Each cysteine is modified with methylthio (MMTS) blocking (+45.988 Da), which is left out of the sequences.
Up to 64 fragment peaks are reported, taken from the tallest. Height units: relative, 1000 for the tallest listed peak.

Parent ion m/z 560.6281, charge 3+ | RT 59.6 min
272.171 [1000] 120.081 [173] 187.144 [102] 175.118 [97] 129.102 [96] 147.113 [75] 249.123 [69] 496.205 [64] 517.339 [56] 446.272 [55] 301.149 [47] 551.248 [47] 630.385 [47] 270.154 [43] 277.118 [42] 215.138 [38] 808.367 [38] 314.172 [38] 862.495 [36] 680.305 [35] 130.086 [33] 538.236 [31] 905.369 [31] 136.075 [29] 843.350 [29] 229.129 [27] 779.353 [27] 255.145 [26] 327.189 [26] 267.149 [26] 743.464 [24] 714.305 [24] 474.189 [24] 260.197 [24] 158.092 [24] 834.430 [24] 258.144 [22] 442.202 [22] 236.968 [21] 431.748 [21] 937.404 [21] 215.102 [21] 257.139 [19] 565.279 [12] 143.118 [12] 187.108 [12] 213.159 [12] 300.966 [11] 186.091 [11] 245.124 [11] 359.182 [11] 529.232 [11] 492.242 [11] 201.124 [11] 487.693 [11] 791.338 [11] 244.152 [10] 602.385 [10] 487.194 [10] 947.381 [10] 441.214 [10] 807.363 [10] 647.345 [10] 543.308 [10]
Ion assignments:
ion	m/z
y1+ +K	147.113
y5+	565.279
y6+ +D	680.305
y7+ +Q	808.367
y8+ +E	937.404
b6+	630.385
b7+ +L	743.464
y1-H2O+	129.102
y1-NH3+	130.086
y2-H2O+	258.144
y7-NH3+	791.338
a6+	602.385
First choice: KVTSTLLEQDTSTEK
How sure: 0.90
Modifications: none
Monoisotopic mass: 1678.8625 Da
Error: -0.0 ppm
Share of listed intensity explained: 14%
Backbone bonds with an ion: 6 of 14
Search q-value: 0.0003
Taxon: Saccharomyces cerevisiae
Precursor neutral mass: 1678.862 Da

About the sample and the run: The sample under study is from Saccharomyces cerevisiae. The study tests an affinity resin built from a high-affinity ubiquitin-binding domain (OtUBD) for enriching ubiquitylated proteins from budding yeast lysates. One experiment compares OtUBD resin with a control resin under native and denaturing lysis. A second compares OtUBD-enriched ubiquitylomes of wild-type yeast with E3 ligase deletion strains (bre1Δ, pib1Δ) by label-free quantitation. Sample conditions: material: whole cell lysate, affinity pulldown eluate; medium: YPD; time: mid-exponential phase. Proteins were proteolysed with trypsin. Data acquired on Q Exactive.